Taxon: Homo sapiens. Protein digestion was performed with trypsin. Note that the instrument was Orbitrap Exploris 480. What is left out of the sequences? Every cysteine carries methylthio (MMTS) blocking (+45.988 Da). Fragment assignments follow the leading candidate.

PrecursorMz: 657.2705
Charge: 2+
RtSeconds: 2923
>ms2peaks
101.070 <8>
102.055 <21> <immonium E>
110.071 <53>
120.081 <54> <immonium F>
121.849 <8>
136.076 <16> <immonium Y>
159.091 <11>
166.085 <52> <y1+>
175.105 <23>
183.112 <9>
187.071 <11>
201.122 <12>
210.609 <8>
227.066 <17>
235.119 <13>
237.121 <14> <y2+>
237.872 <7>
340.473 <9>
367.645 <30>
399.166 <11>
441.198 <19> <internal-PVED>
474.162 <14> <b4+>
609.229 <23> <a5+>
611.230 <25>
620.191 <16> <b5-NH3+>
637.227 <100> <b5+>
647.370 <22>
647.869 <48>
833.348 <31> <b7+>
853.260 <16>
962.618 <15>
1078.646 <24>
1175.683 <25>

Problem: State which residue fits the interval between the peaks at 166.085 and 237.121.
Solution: Subtraction gives 71.036, which matches the residue mass of alanine (A) (71.037).

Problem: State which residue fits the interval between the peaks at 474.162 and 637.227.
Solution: Difference 163.065, in line with tyrosine (Y) (residue mass 163.063).

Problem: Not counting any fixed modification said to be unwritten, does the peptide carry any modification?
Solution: Yes. Modification(s): oxidation on M3.

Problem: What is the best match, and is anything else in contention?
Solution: NPM[+15.9949]DYPVEDAF
Reliability: 99%

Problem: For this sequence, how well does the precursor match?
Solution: The expected m/z is 657.2714, making the error -1.3 ppm.

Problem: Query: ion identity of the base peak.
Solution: The ion b5+ accounts for m/z 637.227: the first 5 residues (NPMDY), charge 1+.

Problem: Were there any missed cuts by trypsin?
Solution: No site was missed.

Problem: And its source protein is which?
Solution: Retinoic acid-induced protein 3 (GPRC5A, Q8NFJ5), residues 273 to 283.